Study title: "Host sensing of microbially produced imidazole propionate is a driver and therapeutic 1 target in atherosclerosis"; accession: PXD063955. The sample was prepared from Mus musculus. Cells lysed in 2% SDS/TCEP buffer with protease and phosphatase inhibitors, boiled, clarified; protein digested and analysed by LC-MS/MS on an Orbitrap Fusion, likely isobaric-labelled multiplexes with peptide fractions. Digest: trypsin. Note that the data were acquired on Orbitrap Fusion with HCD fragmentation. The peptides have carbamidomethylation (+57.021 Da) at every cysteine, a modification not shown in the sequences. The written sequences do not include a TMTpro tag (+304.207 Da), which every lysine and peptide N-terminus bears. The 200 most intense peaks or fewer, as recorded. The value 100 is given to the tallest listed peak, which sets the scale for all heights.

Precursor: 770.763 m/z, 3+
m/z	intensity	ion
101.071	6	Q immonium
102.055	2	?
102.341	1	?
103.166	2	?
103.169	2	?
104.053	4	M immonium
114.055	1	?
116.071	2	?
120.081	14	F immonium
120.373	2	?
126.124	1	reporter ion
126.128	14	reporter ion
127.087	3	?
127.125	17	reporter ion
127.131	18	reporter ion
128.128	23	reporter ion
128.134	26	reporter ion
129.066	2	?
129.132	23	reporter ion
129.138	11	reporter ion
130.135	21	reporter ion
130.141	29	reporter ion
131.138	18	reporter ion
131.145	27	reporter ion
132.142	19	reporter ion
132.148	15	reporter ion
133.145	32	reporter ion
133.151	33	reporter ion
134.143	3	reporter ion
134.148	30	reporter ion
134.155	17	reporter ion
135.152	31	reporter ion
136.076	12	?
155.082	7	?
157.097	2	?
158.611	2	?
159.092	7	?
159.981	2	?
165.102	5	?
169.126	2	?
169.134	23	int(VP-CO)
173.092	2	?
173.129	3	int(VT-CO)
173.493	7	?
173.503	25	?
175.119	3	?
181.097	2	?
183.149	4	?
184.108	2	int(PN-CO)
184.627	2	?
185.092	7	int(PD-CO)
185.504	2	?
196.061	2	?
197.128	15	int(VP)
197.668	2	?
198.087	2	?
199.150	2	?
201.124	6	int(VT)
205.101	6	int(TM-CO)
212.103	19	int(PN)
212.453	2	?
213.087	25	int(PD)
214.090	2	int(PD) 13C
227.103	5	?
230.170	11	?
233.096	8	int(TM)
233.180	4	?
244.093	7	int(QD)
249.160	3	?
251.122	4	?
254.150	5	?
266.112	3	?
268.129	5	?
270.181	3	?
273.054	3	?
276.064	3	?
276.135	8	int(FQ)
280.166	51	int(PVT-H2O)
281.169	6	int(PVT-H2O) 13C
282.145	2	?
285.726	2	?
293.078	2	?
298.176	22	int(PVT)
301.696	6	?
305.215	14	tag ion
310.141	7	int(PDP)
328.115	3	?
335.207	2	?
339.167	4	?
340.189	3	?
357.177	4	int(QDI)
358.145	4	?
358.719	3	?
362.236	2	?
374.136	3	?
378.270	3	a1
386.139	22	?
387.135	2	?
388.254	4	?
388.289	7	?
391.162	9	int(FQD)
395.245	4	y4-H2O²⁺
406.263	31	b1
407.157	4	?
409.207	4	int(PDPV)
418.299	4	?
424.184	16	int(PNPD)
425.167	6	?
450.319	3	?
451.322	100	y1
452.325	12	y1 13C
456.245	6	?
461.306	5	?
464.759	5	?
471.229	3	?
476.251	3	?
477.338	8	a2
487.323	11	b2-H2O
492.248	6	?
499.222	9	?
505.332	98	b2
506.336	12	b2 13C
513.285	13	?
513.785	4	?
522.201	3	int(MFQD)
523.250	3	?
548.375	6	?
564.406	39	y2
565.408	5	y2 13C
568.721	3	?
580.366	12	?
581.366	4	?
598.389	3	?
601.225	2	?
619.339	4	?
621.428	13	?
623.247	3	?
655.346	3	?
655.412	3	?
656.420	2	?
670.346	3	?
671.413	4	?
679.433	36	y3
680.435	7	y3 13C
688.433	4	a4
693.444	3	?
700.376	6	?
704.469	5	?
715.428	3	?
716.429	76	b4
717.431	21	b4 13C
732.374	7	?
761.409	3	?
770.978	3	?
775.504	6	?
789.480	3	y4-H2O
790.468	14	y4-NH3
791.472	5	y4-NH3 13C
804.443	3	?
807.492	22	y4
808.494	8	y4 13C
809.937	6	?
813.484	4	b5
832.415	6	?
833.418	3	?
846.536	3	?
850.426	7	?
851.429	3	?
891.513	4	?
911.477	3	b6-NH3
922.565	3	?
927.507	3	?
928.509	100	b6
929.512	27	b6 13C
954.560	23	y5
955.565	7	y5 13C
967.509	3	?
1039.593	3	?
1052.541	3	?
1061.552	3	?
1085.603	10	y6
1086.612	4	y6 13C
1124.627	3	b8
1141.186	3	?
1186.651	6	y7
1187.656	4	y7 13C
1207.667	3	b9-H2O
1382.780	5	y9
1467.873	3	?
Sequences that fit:
#1 TVPNPDPVTMFQDIK (0.99)
Chemical formula: C92[13C]14H170N20[15N]4O30S | Explained intensity: 75% | Bond coverage: 12 of 14 | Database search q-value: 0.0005 | From protein: Rac GTPase-activating protein 1 (Racgap1, Q9WVM1) | Position in protein: 509-523 | Taxon: Mus musculus | Measured neutral mass: 2309.267 Da